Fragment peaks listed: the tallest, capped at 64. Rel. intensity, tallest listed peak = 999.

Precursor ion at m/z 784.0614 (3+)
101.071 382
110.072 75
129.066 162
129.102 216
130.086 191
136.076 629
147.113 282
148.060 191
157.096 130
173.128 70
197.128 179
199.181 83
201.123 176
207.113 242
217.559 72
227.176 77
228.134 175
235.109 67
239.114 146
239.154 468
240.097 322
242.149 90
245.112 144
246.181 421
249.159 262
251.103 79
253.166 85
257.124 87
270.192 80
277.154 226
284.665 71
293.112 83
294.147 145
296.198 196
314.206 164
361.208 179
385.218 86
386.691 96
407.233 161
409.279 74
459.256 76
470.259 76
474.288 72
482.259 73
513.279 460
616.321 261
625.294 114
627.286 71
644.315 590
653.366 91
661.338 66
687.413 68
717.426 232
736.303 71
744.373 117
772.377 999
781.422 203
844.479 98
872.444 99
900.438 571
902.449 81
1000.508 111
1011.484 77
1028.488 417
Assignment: IRDQMQQQLSDYEQLLDVK
Estimated confidence: 99%
Modified residues: none
Mass error: -0.5 ppm
Cleavages seen: 12 of 18
Organism: Mus musculus
Residues whose order the peaks leave open: I1-R2, L9-Y12, E13-L15
Annotated peaks:
Imm-Q 101.071
y1-H2O 129.102
y1-NH3 130.086
Imm-Y 136.076
y1 147.113
internal LS-CO 173.128
internal LL-CO 199.181
internal LS 201.123
internal LL 227.176
internal QL 242.149
y2 246.181
b2-NH3 253.166
internal QQ 257.124
b2 270.192
internal YE 293.112
y3 361.208
b3 385.218
b6^2 386.691
internal QLLD 470.259
y4 474.288
b4 513.279
a5 616.321
b5-NH3 627.286
b5 644.315
b6 772.377
y7 844.479
a7 872.444
b7 900.438
b8 1028.488

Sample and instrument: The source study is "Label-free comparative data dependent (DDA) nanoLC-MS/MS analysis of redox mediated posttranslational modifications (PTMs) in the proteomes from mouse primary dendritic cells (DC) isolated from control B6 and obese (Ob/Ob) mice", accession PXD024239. Sample source (organism): Mus musculus. Enzyme: trypsin. What were the spectra measured on? Q Exactive HF.